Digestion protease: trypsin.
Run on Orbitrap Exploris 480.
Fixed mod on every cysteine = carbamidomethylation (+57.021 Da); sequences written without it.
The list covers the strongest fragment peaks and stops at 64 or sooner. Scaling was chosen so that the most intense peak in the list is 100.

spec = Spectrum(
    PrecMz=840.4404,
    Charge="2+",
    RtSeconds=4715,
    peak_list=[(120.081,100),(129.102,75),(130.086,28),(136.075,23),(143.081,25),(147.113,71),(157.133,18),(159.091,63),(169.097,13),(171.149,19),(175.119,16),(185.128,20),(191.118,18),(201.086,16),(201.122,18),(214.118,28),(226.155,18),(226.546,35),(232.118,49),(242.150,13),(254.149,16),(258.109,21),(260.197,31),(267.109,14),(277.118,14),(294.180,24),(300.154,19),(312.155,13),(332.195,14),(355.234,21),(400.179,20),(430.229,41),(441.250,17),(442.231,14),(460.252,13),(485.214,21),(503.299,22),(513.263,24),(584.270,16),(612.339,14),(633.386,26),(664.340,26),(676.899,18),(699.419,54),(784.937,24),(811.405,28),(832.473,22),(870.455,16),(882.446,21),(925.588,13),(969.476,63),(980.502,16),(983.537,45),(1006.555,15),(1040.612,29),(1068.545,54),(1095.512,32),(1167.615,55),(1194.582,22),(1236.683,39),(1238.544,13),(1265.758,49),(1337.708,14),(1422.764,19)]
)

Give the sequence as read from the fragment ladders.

The precursor ion (m/z 840.4404, charge 2+) has a neutral mass of 1678.866 Da.

y ions read from the C-terminal end; the starting point is water plus a proton (19.018):
y1 147.113: +128.095 = K
y3 332.195: +185.082 = possibly A + N, or G + Q (order not shown)
y4 460.252: +128.057 = Q
y6 664.340: +204.088 = possibly F + G (order not shown)
y7 811.405: +147.065 = F
y8 882.446: +71.041 = A
y9 969.476: +87.030 = S
y10 1068.545: +99.069 = V
y11 1167.615: +99.070 = V
y13 1337.708: +170.093 = possibly A + V, or G + L/I (order not shown)
What is left from the last y ion to MH+: 342.17 = possibly R + W (order not shown)

b ions: N-terminus first, starting mass one proton (1.007):
b2 143.081: +142.074 = tentatively A + A
b3 214.118: +71.037 = A
b ion 400.179: +186.061 = possibly W, or A + D, or E + G (order not shown)
b ion 513.263: +113.084 = L/I
b ion 612.339: +99.076 = V

b 214.118 plus y 1337.708 differs from the neutral mass plus two protons by 129.05 = E
b 400.179 plus y 1337.708 differs from the neutral mass plus two protons by 57.01 = G

Result: {142.074}AEGLVVSAF{204.088}Q{185.082}K, incomplete where a mass is shown. Read L as L or I.

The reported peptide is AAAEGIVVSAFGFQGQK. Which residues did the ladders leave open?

AA accounts for the 142.074 gap (calc. 142.074).
GF accounts for the 204.088 gap (calc. 204.090).
GQ accounts for the 185.082 gap (calc. 185.080).
Peptide mass: 1678.868 Da (calculated).

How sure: confident, 99%
Peak identities:
120.081  imm(F)
129.102  y1-H2O
147.113  y1
969.476  y9
1167.615  y11
1068.545  y10
130.086  y1-NH3
811.405  y7
214.118  b3
664.340  y6
143.081  b2
513.263  b6
882.446  y8
258.109  int. AEG
400.179  b5
300.154  int. EGI
612.339  b7
1337.708  y13
332.195  y3
460.252  y4